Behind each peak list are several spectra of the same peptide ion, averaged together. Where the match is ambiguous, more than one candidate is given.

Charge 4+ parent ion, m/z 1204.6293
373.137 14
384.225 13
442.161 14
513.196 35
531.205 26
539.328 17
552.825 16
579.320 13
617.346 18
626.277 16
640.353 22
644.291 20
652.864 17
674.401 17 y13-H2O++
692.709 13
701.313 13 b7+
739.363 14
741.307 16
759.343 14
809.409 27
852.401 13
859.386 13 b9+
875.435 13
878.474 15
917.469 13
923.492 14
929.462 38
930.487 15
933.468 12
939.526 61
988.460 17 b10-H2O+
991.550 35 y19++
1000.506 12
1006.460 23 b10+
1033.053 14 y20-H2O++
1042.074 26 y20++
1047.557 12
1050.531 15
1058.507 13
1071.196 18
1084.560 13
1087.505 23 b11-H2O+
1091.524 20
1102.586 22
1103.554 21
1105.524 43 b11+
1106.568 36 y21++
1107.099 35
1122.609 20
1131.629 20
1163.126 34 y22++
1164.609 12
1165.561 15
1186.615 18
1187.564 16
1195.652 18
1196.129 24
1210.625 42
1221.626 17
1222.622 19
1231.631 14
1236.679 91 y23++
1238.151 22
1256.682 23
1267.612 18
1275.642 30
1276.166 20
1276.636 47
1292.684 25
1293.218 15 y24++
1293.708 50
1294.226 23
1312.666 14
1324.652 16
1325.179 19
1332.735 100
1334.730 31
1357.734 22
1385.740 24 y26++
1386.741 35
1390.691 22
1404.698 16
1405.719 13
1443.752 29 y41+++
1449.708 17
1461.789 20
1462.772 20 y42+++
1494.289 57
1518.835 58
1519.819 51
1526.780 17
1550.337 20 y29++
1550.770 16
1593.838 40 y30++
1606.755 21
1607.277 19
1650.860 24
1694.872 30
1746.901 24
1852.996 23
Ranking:
* ETQAGDVSAFVPTNVISITDGQIFLETNLFNAGIRPAVNPGISVSR, 0.90
Modifications: none
Formula: C213H340N58O69
Monoisotopic mass: 4814.4879 Da
Share of listed intensity explained: 22%
Bonds covered: 15 of 45
Taxon: Escherichia coli

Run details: The biological material was derived from Escherichia coli. Fragmentation: HCD.